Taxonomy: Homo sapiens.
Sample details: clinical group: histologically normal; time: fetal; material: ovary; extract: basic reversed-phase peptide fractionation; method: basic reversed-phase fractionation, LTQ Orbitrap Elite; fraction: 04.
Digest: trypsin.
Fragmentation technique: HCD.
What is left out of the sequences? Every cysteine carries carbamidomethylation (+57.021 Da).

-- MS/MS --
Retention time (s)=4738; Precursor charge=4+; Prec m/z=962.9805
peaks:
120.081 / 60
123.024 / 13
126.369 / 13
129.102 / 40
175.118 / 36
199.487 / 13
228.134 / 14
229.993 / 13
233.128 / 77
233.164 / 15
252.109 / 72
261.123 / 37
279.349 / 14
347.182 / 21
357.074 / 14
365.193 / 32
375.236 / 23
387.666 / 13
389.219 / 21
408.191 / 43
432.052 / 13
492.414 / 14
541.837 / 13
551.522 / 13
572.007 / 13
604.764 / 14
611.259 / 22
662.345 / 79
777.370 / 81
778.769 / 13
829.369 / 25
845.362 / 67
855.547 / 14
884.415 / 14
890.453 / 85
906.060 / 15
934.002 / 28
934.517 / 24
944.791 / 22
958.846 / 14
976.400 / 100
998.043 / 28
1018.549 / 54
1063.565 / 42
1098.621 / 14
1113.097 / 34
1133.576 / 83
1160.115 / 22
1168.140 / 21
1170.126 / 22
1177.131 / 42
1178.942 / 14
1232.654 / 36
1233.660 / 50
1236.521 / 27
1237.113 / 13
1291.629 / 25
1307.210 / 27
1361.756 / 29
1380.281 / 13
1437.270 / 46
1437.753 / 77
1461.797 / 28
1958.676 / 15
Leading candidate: HNIMDFAM(ox)PYFIQVMKEYLTKVDKLDASESLR
Probability: 0.60
Also possible: HNIM(ox)DFAMPYFIQVMKEYLTKVDKLDASESLR (confidence 0.40)
Too few site-determining ions to place the modification firmly.
Taxon: Homo sapiens
Observed mass: 3847.893 Da
Annotation under the best match:
y1: 175.118
y3: 375.236
y6: 662.345
y7: 777.370
y8: 890.453
y9: 1018.549
y10: 1133.576
y11: 1232.654
y13: 1461.797
y16(2+): 934.002
y17(2+): 998.043
y18(2+): 1063.565
y19(2+): 1113.097
y20(2+): 1177.131
y21(2+): 1233.660
y22(2+): 1307.210
y24(2+): 1437.270
b2: 252.109
b3: 365.193
b5: 611.259
b7: 829.369
b8: 976.400
b10: 1236.521
y20-H2O(2+): 1168.140
b3-H2O: 347.182
internal-NI: 228.134
internal-PY-CO: 233.128
internal-PY: 261.123
internal-FIQ: 389.219
internal-PYF: 408.191
immonium F: 120.081